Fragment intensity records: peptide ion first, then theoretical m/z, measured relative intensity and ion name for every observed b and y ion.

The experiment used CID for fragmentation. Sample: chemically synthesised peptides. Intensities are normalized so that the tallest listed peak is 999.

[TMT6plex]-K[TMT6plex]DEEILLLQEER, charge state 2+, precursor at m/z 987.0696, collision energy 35
304.162 | 70 [y(2)+]; 433.204 | 20 [y(3)+]; 561.263 | 70 [y(4)+]; 587.428 | 170 [b(1)+]; 593.858 | 300 [b(6)++]
636.346 | 20 [y(10)++]; 650.400 | 310 [b(7)++]; 674.347 | 190 [y(5)+]; 693.859 | 10 [y(11)++]; 702.455 | 999 [b(2)+]
706.942 | 140 [b(8)++]; 770.971 | 110 [b(9)++]; 787.431 | 140 [y(6)+]; 831.498 | 160 [b(3)+]; 835.492 | 140 [b(10)++]
900.014 | 250 [b(11)++]; 900.515 | 320 [y(7)+]; 960.540 | 320 [b(4)+]; 1013.599 | 250 [y(8)+]; 1073.624 | 140 [b(5)+]
1142.642 | 260 [y(9)+]; 1186.708 | 270 [b(6)+]; 1271.684 | 919 [y(10)+]; 1299.792 | 360 [b(7)+]; 1386.711 | 380 [y(11)+]
1412.876 | 230 [b(8)+]; 1540.935 | 130 [b(9)+]; 1669.978 | 360 [b(10)+]; 1799.020 | 390 [b(11)+]

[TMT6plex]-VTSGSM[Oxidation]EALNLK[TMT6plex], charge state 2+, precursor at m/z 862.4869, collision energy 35
376.276 | 440 [y(1)+]; 458.787 | 20 [y(6)++]; 489.360 | 220 [y(2)+]; 517.318 | 589 [b(3)+]; 574.340 | 20 [b(4)+]
575.821 | 80 [y(8)++]; 603.403 | 949 [y(3)+]; 604.331 | 480 [y(9)++]; 716.487 | 40 [y(4)+]; 787.524 | 20 [y(5)+]
808.407 | 30 [b(6)+]; 1008.487 | 10 [b(8)+]; 1121.571 | 999 [b(9)+]; 1207.655 | 649 [y(9)+]; 1235.614 | 200 [b(10)+]
1348.698 | 350 [b(11)+]

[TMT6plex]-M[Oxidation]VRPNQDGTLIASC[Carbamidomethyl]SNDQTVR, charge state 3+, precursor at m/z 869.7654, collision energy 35
503.294 | 500 [y(4)+]; 543.782 | 999 [b(7)++]; 679.358 | 500 [b(10)++]; 732.363 | 100 [y(6)+]; 735.900 | 799 [b(11)++]
771.419 | 400 [b(12)++]; 814.935 | 200 [b(13)++]; 819.396 | 300 [y(7)+]; 843.471 | 599 [b(5)+]; 979.426 | 200 [y(8)+]
1053.001 | 599 [b(17)++]; 1066.458 | 500 [y(9)+]; 1117.031 | 100 [b(18)++]; 1137.495 | 599 [y(10)+]; 1250.579 | 200 [y(11)+]
1363.663 | 100 [y(12)+]; 1521.733 | 599 [y(14)+]